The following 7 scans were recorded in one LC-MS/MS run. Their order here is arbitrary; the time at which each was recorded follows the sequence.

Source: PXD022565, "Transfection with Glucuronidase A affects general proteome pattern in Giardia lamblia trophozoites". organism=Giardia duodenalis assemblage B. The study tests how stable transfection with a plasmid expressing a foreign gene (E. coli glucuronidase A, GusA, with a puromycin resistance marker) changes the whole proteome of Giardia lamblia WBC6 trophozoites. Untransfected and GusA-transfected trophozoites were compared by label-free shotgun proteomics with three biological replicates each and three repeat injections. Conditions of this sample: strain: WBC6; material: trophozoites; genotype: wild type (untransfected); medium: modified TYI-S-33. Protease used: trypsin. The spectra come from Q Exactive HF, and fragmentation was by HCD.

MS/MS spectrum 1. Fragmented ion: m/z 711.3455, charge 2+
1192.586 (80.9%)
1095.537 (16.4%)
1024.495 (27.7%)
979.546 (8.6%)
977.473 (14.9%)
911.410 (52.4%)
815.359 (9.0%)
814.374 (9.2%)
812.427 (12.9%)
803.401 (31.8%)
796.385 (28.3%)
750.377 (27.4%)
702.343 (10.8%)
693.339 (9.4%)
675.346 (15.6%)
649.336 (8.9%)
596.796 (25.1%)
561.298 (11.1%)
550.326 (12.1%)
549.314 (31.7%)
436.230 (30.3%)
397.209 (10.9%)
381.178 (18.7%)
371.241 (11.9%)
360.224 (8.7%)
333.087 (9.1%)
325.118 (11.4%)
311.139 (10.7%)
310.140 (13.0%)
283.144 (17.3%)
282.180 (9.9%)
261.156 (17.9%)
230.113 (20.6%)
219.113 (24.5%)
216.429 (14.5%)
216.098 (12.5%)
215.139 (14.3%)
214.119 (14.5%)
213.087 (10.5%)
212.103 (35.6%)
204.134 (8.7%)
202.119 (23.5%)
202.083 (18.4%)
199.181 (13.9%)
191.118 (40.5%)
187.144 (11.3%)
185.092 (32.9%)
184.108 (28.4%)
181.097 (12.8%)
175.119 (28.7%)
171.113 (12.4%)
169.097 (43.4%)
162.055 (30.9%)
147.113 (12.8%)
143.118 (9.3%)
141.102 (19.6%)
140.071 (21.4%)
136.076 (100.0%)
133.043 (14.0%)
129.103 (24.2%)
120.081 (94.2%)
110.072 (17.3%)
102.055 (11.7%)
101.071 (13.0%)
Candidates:
  QTPAIDSYEIER - secure
What each peak is:
  136.076 immonium Y
  1192.586 y10
  911.410 y7
  212.103 b2-H2O
  175.119 y1
  796.385 y6
  1024.495 y8
  596.796 y10 2+
  202.119 a2
  230.113 b2
  381.178 b4-NH3
  1095.537 y9
  310.140 b3-NH3
  101.071 a1
  102.055 immonium E
  397.209 int PAID
  702.343 precursor-H2O 2+
  213.087 b2-NH3
  282.180 int PAI
Eluted at 30.8 min

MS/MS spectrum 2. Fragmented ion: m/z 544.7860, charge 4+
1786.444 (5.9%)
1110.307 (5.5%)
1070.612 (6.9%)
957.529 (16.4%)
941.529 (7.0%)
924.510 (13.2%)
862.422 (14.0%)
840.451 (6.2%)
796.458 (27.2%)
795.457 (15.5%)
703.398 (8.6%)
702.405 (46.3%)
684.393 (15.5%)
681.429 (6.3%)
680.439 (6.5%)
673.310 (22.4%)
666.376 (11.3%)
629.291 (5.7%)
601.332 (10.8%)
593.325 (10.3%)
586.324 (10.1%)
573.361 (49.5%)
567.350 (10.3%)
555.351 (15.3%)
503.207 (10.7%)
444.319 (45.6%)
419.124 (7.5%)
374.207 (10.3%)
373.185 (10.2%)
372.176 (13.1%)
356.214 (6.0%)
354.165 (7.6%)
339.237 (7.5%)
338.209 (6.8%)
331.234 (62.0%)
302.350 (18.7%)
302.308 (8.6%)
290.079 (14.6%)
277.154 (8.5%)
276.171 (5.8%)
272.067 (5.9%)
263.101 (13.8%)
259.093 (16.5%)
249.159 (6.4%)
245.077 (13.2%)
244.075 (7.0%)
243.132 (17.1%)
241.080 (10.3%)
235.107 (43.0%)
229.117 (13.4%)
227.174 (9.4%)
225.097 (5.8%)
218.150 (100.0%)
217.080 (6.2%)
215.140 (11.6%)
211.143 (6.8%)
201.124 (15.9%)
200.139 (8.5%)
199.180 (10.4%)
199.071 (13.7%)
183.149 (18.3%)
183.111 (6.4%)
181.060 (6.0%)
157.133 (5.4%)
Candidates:
  DFKPIKEVIDEC(cam)EEIIAK - secure
What each peak is:
  218.150 y2
  331.234 y3
  573.361 y5
  702.405 y6
  444.319 y4
  235.107 a2
  183.149 int PI-CO
  243.132 int EI
  259.093 int EE
  957.529 b8
  201.124 y2-NH3
  684.393 y6-H2O
  555.351 y5-H2O
  290.079 int EC(cam)
  862.422 y7
  263.101 b2
  229.117 int EV
  245.077 int DE
  372.176 int EEI
  601.332 b5
  199.180 int II-CO
  593.325 b10 2+
  241.080 int EE-H2O
  567.350 int PIKEV
  373.185 b3-H2O
  227.174 int II
  200.139 y2-H2O
  354.165 int EEI-H2O
  419.124 int EC(cam)E
  339.237 int KPI
  1070.612 b9
  211.143 int PI
  840.451 b7-H2O
  217.080 int DE-CO
  356.214 b6-H2O 2+
  272.067 int EC(cam)-H2O
  276.171 int FK
Another precursor seems to contribute: HSMFIGYPIYLYK (3+), giving b2 225.097, b4 503.207, y4 586.324, b6 673.310, y6 796.458
Eluted at 47.2 min

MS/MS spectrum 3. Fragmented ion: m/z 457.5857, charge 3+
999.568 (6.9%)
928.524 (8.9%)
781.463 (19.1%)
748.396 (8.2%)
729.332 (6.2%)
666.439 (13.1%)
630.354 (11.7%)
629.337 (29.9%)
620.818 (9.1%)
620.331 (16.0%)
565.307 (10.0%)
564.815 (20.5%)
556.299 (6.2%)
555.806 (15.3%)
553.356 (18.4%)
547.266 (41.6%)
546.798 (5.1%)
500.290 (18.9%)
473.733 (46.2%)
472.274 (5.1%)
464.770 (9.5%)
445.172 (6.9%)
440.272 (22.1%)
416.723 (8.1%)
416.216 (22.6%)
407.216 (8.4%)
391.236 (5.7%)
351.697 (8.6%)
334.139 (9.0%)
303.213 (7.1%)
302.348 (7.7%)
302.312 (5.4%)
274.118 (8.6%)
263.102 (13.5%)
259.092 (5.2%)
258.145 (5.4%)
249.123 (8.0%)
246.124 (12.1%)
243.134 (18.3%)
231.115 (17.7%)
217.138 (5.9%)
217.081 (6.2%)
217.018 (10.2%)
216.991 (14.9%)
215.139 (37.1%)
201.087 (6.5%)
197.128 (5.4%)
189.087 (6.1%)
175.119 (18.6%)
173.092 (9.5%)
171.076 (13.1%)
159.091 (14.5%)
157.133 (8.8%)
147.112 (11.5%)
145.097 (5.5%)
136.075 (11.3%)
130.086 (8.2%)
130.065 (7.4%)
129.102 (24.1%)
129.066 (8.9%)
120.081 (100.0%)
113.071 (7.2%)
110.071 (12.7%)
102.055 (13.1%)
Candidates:
  IEEAFDLLHRK - secure
What each peak is:
  120.081 immonium F
  215.139 a2
  629.337 y10 2+
  129.102 y1-H2O
  440.272 y3
  564.815 y9 2+
  781.463 y6
  500.290 y8 2+
  553.356 y4
  243.134 b2
  620.331 y10-H2O 2+
  555.806 y9-H2O 2+
  263.102 int FD
  102.055 immonium E
  666.439 y5
  110.071 immonium H
  147.112 y1
  173.092 int EA-CO
  464.770 y7 2+
  620.818 y10-NH3 2+
  334.139 int AFD
  928.524 y7
  130.086 y1-NH3
  303.213 y2
  999.568 y8
  201.087 int EA
  556.299 y9-NH3 2+
  391.236 y6 2+
  259.092 int EE
Eluted at 32.4 min

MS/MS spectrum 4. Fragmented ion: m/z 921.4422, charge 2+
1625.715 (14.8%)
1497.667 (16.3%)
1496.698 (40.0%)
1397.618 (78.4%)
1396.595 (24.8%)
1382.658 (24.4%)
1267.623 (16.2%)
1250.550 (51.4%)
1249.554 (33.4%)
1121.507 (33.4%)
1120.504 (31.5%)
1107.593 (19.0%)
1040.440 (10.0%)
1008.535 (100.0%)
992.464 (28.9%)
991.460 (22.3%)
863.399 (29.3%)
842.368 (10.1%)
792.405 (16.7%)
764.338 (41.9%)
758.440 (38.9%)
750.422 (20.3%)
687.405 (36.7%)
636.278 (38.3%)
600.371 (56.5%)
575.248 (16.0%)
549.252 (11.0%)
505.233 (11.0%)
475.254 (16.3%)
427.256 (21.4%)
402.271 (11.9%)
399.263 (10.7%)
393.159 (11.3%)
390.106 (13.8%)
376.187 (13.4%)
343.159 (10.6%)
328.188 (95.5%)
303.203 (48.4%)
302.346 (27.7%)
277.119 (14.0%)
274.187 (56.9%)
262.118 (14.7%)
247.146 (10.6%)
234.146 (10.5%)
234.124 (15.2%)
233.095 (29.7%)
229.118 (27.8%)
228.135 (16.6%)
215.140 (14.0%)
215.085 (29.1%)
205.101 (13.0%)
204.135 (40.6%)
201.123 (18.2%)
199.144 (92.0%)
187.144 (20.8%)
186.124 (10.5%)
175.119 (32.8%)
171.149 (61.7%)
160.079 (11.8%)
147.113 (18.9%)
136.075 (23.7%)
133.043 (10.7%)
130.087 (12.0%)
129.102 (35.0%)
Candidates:
  MTINDC(cam)VSYASPTVVGK - secure
What each peak is:
  1008.535 y10
  600.371 y6
  303.203 y3
  204.135 y2
  1496.698 y14
  758.440 y8
  687.405 y7
  129.102 y1-H2O
  233.095 b2
  215.085 b2-H2O
  1382.658 y13
  136.075 immonium Y
  1107.593 y11
  147.113 y1
  1267.623 y12
  575.248 b5
  390.106 int NDC(cam)
  205.101 a2
  130.087 y1-NH3
  402.271 y4
  133.043 immonium C(cam)
  343.159 int IND
  186.124 y2-H2O
Eluted at 35.7 min

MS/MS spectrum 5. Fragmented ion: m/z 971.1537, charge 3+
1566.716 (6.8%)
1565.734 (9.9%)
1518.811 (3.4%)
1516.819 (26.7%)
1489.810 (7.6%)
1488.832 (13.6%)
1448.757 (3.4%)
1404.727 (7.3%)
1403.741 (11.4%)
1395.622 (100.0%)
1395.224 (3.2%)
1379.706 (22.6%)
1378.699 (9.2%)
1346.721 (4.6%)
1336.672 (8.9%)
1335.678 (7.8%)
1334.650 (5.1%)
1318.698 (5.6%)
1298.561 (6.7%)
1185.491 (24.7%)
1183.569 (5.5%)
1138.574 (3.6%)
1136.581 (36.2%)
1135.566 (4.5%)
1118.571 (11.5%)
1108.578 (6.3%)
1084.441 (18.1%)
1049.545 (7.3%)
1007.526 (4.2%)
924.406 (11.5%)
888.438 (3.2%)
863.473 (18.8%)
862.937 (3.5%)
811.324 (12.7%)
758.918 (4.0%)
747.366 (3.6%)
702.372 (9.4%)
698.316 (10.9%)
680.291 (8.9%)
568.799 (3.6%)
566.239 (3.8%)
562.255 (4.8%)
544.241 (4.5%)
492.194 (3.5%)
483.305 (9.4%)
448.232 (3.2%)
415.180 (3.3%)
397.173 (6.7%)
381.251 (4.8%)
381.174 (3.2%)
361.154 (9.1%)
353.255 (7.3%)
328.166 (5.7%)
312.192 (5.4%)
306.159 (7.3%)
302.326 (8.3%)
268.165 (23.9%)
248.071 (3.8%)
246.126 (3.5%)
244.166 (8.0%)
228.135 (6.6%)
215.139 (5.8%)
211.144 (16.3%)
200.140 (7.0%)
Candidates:
  NLVRPPADWSPIGLPLTC(cam)LMNMEMR - secure
What each peak is:
  1395.622 y11
  1136.581 b10
  1516.819 b14
  1185.491 y9
  268.165 int PIG
  863.473 b8
  1084.441 y8
  211.144 int PI
  1488.832 a14
  811.324 y6
  924.406 y7
  1118.571 b10-H2O
  1403.741 b13
  698.316 y11 2+
  1565.734 y13
  483.305 b4
  702.372 b13 2+
  680.291 y5
  1049.545 b9
  306.159 y2
  200.140 a2
  1298.561 y10
  228.135 b2
  215.139 int LT
  312.192 int PLT
  381.251 int PIGL
  1346.721 b12
  758.918 b14 2+
  566.239 y4
  568.799 b10 2+
  888.438 y15 2+
  381.174 int PPAD
Eluted at 64.9 min

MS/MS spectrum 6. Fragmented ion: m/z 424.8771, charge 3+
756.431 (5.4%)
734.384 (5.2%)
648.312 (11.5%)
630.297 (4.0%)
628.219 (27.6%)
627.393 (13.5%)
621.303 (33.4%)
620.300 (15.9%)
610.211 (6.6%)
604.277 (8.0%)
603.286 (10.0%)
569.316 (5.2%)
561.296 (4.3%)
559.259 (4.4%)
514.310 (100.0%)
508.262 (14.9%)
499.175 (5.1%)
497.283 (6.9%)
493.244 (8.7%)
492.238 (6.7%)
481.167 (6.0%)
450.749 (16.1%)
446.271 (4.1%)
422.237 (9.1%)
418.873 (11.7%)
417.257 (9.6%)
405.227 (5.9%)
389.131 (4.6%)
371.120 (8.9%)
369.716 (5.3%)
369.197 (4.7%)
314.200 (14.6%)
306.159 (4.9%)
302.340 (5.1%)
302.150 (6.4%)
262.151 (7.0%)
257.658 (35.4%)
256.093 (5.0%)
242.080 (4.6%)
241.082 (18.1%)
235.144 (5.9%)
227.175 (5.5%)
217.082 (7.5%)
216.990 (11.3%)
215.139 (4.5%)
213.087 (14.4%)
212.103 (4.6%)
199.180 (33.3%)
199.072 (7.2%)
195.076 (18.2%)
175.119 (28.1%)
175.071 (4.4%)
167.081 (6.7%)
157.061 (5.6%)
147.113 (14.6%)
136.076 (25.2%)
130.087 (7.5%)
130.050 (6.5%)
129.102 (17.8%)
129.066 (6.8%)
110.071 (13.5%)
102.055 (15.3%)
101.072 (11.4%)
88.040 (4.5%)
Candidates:
  QEDGSELPNKR - secure
What each peak is:
  514.310 y4
  257.658 y4 2+
  175.119 y1
  628.219 b6-H2O
  241.082 b2-NH3
  450.749 y8 2+
  102.055 immonium E
  508.262 y9 2+
  314.200 y5 2+
  627.393 y5
  418.873 precursor-H2O 3+
  101.072 a1
  417.257 y3
  422.237 y7 2+
  217.082 int SE
  199.072 int SE-H2O
  497.283 y4-NH3
  756.431 y6
  369.716 y6-H2O 2+
  499.175 b5-H2O
  212.103 int PN
  389.131 int EDGS
  88.040 immonium D
Eluted at 13.3 min

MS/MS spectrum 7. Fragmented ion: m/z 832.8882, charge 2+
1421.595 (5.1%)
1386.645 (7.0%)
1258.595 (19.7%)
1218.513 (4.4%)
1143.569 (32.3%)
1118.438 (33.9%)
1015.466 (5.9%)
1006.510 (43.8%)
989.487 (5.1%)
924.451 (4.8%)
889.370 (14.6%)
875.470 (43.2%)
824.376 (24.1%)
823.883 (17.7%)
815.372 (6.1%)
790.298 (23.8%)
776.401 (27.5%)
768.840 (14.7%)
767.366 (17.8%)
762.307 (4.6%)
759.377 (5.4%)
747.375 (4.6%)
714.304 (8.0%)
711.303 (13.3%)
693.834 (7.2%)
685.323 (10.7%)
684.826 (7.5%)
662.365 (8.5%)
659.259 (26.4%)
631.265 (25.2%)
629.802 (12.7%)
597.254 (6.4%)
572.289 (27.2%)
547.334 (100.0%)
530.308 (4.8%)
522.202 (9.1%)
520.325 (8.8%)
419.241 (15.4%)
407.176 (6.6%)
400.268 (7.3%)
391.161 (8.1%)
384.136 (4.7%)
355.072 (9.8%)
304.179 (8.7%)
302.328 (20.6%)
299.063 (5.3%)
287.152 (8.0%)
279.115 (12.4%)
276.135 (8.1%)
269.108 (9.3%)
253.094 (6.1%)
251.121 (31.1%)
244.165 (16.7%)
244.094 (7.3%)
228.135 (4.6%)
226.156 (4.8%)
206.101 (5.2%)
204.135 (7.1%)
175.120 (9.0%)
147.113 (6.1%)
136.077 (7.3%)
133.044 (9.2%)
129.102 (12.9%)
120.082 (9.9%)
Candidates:
  MFQDHMVNDFRPK - secure
What each peak is:
  547.334 y4
  1006.510 y8
  875.470 y7
  1118.438 b9
  1143.569 y9
  251.121 a2
  776.401 y6
  572.289 y9 2+
  659.259 b5
  631.265 a5
  824.376 precursor-NH3 2+
  790.298 b6
  1258.595 y10
  767.366 y12 2+
  823.883 precursor-H2O 2+
  244.165 y2
  889.370 b7
  711.303 b11 2+
  129.102 y1-H2O
  629.802 y10 2+
  279.115 b2
  685.323 y11-NH3 2+
  120.082 immonium F
  269.108 int HM
  522.202 b4
  304.179 int FR
  662.365 y5
  391.161 int FQD
  276.135 int FQ
  684.826 y11-H2O 2+
  244.094 int QD
  400.268 y3
  693.834 y11 2+
  1386.645 y11
  407.176 b3
  253.094 int DH
  147.113 y1
  759.377 y6-NH3
  1421.595 b11
  989.487 y8-NH3
  530.308 y4-NH3
  226.156 y2-H2O
  762.307 a6
Eluted at 30.1 min